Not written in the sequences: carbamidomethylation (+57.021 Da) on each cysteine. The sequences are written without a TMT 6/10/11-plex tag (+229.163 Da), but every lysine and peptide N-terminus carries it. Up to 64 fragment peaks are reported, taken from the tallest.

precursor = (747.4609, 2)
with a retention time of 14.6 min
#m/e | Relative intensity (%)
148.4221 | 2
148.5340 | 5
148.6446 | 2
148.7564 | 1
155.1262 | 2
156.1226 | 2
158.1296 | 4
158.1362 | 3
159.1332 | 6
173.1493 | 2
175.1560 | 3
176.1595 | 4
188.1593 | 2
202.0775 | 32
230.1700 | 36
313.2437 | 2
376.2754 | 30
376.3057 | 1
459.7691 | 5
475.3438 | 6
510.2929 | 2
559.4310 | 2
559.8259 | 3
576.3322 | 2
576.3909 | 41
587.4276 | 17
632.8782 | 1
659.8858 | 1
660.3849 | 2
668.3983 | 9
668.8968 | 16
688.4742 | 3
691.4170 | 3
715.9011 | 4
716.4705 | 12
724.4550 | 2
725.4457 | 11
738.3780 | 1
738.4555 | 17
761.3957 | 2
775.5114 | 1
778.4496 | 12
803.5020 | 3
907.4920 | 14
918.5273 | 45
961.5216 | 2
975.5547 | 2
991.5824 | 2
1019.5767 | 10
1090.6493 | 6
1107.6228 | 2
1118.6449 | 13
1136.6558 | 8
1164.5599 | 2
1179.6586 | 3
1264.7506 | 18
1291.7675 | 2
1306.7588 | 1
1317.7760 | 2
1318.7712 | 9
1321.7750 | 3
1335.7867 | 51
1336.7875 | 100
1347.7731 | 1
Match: KESDTVK, probability 99%
Modifications: only the fixed ones; Formula: C57[13C]12H119N12[15N]3O20; Calculated mass: 1492.9069 Da; Error: +0.2 ppm; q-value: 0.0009
Assignments:
m/z 230.1700: intact tag
m/z 376.2754: y1
m/z 459.7691: b4(2+)
m/z 475.3438: y2
m/z 510.2929: b5(2+)
m/z 559.4310: a1
m/z 559.8259: b6(2+)
m/z 576.3909: y3
m/z 587.4276: b1
m/z 688.4742: a2
m/z 691.4170: y4
m/z 716.4705: b2
m/z 738.4555: precursor-H2O(2+)
m/z 775.5114: a3
m/z 778.4496: y5
m/z 803.5020: b3
m/z 907.4920: y6
m/z 918.5273: b4
m/z 991.5824: a5
m/z 1019.5767: b5
m/z 1090.6493: a6
m/z 1118.6449: b6

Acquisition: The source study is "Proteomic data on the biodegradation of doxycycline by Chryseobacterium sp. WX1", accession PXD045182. Derived from Chryseobacterium sp. P567. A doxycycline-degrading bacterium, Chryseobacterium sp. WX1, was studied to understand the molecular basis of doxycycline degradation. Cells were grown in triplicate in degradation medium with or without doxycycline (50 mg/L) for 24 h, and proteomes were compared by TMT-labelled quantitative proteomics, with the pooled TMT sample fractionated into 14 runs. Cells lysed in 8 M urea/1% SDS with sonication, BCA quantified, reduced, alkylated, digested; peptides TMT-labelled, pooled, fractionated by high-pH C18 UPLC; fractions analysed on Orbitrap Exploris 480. Recorded for this sample: strain: WX1; material: cells; time: 24 h; medium: doxycycline degradation medium. Proteolytic enzyme: trypsin. Acquisition: HCD on Orbitrap Exploris 480.